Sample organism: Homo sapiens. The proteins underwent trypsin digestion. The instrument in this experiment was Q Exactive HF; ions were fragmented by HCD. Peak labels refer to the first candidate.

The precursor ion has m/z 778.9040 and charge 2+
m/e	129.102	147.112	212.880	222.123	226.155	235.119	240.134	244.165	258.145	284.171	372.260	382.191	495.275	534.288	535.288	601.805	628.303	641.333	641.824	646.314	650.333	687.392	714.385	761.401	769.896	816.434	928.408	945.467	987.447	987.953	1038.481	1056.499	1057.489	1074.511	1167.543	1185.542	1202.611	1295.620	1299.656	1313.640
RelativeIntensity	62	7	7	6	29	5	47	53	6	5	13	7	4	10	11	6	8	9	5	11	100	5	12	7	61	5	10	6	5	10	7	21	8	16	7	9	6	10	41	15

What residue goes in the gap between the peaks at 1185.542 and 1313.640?
For a gap of 128.098, the match is lysine (K), with residue mass 128.095.

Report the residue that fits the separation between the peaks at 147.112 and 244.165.
The spacing comes out at 97.053. That corresponds to proline (P), residue mass 97.053.

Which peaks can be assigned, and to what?
147.112 y1; 244.165 y2; 372.260 y3; 945.467 y7; 1074.511 y8; 1202.611 y9; 601.805 y9(2+); 1299.656 y10; 650.333 y10(2+); 714.385 y11(2+); 258.145 b2; 1056.499 b8; 1185.542 b9; 1313.640 b10; 129.102 y1-H2O; 226.155 y2-H2O; 1057.489 y8-NH3; 641.333 y10-H2O(2+); 641.824 y10-NH3(2+); 240.134 b2-H2O; 1038.481 b8-H2O; 1167.543 b9-H2O; 1295.620 b10-H2O; 769.896 parent-H2O(2+)

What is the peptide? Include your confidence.
EKPKEEEWEKPK
Chance of being right: 99%

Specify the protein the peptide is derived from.
Serrate RNA effector molecule homolog (SRRT, Q9BXP5), residues 394 to 405.

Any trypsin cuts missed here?
Missed cleavages: 1; C-terminal to K4.

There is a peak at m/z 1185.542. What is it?
mz=1185.542; ion=b9; description=the first 9 residues (EKPKEEEWE), charge 1+

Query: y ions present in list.
y1, y2, y3, y7, y8, y9, y10 and y11.